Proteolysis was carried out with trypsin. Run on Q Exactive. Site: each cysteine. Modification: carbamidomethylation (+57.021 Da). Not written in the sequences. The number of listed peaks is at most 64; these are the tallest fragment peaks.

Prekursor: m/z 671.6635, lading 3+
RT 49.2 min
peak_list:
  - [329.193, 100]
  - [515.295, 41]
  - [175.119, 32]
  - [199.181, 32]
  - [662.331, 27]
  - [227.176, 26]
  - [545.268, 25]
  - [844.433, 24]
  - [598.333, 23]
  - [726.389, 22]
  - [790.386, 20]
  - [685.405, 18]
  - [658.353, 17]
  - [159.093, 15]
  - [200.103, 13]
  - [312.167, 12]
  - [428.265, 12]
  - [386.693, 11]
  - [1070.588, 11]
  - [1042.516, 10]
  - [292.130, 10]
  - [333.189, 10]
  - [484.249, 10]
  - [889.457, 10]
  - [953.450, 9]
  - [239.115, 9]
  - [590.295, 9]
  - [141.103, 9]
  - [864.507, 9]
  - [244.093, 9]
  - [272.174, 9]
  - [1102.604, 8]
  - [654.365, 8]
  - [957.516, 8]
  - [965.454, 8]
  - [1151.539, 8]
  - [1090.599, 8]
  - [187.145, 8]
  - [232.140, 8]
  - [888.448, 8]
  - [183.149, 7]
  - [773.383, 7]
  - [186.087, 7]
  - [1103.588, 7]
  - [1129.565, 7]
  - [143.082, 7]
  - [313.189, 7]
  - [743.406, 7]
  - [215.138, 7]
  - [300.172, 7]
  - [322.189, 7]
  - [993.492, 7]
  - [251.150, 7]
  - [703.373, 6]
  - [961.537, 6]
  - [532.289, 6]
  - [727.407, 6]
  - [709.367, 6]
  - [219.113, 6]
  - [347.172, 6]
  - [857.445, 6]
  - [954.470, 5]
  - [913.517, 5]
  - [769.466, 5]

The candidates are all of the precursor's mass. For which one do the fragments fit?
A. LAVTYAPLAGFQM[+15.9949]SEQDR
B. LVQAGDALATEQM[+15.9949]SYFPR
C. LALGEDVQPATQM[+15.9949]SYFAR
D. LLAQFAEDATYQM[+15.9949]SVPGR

Choice D, LLAQFAEDATYQM[+15.9949]SVPGR. Matched b and y ions per candidate: 1 for A, 2 for B, 1 for C and 10 for D.

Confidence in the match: confident
Interpreted peaks:
329.193: y3
515.295: y5
175.119: y1
199.181: a2
662.331: y6
227.176: b2
598.333: y6-CH4SO
726.389: y7-CH4SO
790.386: y7
200.103: int AQ
312.167: y3-NH3
428.265: y4
386.693: y7-H2O 2+
1042.516: b10-H2O
292.130: int YQ
889.457: y8-CH4SO
953.450: y8
232.140: y2
888.448: b8
313.189: int LAQ
219.113: int FA
347.172: int AQF